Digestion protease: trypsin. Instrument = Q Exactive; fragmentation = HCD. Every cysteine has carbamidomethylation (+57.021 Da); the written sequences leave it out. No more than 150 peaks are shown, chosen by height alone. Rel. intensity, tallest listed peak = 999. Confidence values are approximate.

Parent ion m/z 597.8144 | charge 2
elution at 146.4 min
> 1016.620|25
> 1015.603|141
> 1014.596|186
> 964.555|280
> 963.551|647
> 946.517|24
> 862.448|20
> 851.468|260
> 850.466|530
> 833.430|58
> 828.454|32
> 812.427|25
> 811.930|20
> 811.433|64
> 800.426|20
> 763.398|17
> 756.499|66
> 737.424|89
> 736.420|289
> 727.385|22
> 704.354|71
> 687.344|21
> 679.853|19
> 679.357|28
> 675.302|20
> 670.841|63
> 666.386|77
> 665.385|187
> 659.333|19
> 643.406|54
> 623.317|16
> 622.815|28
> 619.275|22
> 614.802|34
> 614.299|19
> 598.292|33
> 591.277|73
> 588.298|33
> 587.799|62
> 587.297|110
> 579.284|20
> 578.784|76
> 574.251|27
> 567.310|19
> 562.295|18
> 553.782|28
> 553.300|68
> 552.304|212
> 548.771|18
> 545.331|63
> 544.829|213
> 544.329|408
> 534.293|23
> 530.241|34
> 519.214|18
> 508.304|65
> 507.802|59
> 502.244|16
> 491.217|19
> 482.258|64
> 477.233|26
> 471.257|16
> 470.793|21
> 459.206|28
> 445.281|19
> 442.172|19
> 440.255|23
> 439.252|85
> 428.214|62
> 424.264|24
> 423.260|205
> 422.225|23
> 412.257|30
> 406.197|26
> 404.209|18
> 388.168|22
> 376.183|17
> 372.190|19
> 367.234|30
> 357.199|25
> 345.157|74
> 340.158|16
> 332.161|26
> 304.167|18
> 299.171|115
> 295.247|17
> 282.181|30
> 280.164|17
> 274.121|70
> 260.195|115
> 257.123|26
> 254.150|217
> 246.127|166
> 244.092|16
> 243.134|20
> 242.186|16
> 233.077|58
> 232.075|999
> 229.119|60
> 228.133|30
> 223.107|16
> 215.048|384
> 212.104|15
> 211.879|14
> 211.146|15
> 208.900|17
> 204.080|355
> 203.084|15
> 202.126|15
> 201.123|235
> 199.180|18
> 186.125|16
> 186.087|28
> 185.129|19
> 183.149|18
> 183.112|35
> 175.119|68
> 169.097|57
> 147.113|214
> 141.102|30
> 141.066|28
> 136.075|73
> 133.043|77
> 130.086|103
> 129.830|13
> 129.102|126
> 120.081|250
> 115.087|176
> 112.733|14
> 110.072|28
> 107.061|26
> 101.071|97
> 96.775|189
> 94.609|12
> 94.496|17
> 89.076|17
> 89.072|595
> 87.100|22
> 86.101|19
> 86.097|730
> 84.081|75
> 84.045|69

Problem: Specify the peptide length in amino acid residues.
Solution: 10 amino acid residues.

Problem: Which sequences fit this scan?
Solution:
* ACLNAIEYLK (prob. 99%)

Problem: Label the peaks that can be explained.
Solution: imm E-18 84.045, imm K-17 84.081, imm L/I 86.097, imm L/I isotope 87.100, y1-18 129.102, y1-17 130.086, imm C(cam) 133.043, imm Y 136.075, y1 147.113, int. AI 185.129, int. NA 186.087, a2 204.080, int. LN 228.133, b2 232.075, b2 isotope 233.077, y2-18 242.186, int. IE 243.134, int. CL-28 246.127, y2 260.195, int. CL 274.121, int. LNA 299.171, b3 345.157, int. CLN 388.168, int. IEY 406.197, int. LNAI 412.257, y3 423.260, y3 isotope 424.264, int. NAIE 428.214, b4-17 442.172, b4 459.206, int. AIEY 477.233, a5 502.244, b5 530.241, y4-18 534.293, y4 552.304, y9-17^2+ 553.782, y9^2+ 562.295, y5 665.385, y5 isotope 666.386, y6 736.420, y6 isotope 737.424, y7-17 833.430, y7 850.466, y7 isotope 851.468, y8-17 946.517, y8 963.551, y8 isotope 964.555

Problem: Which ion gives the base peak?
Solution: At m/z 232.075: b2, corresponding to the first 2 residues (AC), charge 1+.

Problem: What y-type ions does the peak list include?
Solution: y1, y2, y3, y4, y5, y6, y7, y8 and y9.

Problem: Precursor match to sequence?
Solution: +2.3 ppm, based on a calculated m/z of 597.8130.

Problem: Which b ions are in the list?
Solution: b2, b3, b4 and b5.